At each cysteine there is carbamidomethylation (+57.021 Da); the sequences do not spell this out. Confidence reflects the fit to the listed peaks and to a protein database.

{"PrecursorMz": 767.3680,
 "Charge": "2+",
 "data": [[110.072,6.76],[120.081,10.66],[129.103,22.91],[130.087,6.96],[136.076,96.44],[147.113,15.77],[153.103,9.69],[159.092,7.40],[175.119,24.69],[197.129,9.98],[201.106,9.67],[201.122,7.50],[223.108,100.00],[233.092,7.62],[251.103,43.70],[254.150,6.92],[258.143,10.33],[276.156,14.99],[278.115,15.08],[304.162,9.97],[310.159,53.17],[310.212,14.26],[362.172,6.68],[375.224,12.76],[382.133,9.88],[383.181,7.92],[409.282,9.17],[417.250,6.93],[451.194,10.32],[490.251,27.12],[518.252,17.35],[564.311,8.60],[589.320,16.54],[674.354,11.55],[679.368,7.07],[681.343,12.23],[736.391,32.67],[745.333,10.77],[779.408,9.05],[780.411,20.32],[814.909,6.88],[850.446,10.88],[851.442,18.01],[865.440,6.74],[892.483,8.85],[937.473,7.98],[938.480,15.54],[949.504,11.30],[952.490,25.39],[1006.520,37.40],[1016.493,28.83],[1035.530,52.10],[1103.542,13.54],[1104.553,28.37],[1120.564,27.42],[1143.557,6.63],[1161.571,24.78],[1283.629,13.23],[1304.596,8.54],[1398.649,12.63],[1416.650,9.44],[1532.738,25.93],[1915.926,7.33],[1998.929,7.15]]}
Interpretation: SYYNGGGVFVDVEK
Certainty: 99%
Mods: none
Formula: C70H100N16O23
Calculated mass: 1532.7147 Da
Precursor mass error: +4.4 ppm
Bond coverage: 11 of 13
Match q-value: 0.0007
From protein: BPL/LPL catalytic domain-containing protein (SMACR_00725, A0A8S9A2F1)
Taxon: Sordaria macrospora
Neutral mass: 1532.721 Da
Ions assigned:
  120.081 imm. F
  129.103 y(1)-H2O
  130.087 y(1)-NH3
  136.076 imm. Y
  147.113 y(1)
  223.108 a(2)
  233.092 b(2)-H2O
  251.103 b(2)
  258.143 y(2)-H2O
  276.156 y(2)
  278.115 YN internal
  362.172 FVD internal
  375.224 y(3)
  490.251 y(4)
  589.320 y(5)
  736.391 y(6)
  892.483 y(8)
  949.504 y(9)
  1006.520 y(10)
  1103.542 y(11)-NH3
  1120.564 y(11)
  1283.629 y(12)

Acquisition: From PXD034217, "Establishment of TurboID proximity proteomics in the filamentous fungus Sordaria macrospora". The sample under study is from Sordaria macrospora. The sample: material: mycelium; medium: Sordaria Westergaard's medium with 50 nM biotin and 40 mg/L arginine; time: 4 days growth; treatment: biotin boost 10 µM, 30 min; extract: biotin affinity purification (Strep-Tactin). The digesting enzyme was trypsin. The mass spectrometer was Q Exactive HF. Peaks come from MaxQuant's processed lists, in which most multiply charged fragments are given as 1+.